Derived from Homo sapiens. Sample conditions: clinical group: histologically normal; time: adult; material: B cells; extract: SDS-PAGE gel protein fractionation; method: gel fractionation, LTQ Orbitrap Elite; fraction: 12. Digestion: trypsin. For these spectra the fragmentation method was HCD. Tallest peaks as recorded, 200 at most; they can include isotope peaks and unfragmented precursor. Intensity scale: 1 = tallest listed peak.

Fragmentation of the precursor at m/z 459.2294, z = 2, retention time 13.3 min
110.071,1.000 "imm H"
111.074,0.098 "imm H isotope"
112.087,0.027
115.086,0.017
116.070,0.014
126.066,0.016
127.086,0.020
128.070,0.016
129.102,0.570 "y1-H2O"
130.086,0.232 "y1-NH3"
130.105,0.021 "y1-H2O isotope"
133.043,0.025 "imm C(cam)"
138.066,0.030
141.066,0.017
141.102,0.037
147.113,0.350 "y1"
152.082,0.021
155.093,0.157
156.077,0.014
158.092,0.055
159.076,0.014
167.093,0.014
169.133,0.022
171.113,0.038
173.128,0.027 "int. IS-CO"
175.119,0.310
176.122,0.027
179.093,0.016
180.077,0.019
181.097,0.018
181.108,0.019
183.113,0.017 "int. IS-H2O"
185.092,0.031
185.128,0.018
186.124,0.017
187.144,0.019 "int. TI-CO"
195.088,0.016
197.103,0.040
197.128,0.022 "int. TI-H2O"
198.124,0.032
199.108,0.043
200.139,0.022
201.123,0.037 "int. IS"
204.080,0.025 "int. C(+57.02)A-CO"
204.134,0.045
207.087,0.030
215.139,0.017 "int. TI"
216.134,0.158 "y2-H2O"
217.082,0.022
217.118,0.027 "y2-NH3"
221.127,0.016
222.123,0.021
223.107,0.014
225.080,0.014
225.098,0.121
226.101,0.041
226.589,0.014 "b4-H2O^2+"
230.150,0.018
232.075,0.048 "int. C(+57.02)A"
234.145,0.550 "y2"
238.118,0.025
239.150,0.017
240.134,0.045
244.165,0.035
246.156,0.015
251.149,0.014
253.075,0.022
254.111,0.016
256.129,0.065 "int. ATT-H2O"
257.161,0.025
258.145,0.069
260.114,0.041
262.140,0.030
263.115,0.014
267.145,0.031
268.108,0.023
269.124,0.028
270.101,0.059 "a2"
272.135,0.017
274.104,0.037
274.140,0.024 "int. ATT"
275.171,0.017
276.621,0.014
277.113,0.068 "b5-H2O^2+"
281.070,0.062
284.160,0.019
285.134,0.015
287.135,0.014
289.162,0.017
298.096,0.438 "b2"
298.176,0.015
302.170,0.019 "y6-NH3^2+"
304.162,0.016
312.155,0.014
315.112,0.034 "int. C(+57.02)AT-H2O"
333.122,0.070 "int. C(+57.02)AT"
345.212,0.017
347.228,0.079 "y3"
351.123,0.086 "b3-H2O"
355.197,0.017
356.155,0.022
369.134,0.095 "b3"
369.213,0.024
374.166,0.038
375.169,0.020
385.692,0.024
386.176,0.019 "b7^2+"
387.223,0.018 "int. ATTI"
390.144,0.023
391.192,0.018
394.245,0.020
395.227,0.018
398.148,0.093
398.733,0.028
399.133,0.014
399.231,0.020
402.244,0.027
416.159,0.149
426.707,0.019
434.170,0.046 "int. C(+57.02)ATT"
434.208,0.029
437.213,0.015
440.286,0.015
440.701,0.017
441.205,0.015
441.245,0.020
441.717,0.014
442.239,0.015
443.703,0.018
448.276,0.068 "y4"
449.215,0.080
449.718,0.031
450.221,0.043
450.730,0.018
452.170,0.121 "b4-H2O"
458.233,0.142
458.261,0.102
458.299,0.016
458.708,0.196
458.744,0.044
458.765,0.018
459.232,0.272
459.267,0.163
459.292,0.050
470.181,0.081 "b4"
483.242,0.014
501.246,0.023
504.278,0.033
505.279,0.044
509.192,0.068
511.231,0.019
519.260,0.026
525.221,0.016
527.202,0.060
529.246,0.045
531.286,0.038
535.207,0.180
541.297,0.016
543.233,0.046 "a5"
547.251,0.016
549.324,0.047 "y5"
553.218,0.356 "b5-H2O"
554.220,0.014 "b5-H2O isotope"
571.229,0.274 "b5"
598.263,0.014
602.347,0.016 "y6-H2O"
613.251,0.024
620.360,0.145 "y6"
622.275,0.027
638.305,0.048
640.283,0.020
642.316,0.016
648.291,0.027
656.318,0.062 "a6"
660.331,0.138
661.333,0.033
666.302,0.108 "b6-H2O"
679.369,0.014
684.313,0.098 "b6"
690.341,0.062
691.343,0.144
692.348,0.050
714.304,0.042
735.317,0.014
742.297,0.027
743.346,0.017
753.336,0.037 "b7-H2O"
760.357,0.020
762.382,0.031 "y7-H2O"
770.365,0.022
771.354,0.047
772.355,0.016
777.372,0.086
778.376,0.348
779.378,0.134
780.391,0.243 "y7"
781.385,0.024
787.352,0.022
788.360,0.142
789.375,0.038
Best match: HC(+57.02)ATTISK, secure, 99%
Mods: carbamidomethylation on C2
Chemical formula: C37H64N12O13S
Monoisotopic mass: 916.4437 Da
Precursor mass error: +0.6 ppm
Share of listed intensity explained: 49%
Bond coverage: 7 of 7
Source protein: Nck-associated protein 1-like (NCKAP1L, P55160)